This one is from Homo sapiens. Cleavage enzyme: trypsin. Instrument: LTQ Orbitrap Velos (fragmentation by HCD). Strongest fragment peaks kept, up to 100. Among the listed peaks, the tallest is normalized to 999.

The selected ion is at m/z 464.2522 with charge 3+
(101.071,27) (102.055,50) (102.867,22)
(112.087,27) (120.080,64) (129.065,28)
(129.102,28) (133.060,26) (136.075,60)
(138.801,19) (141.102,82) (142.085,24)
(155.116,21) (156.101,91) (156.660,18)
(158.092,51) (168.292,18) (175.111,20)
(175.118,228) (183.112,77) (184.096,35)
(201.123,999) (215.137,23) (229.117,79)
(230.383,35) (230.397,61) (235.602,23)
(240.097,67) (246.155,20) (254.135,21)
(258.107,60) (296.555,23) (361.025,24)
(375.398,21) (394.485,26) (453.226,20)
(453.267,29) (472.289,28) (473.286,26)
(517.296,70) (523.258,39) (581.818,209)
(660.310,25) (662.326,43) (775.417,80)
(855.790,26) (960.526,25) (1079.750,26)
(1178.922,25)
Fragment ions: y1 +R (175.12), y2 +A (246.16), y4 +NY (523.26), y7++ +IIR (453.27), y8++ +Q (517.30), y9++ +E (581.82), b2 +DI (229.12), y1-NH3 (158.09), y6-NH3 (775.42), a2 (201.12), int EQ-H2O (240.10), int EQ (258.11), imm(Q) (101.07), imm(E) (102.06), imm(R-NH3) (112.09), imm(Y) (136.08)
Possible peptides:
- DIEQIIRNYAR: almost certain, 99%
Modifications: none | Theoretical neutral mass: 1389.7365 Da | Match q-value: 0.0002 | Observed mass: 1389.735 Da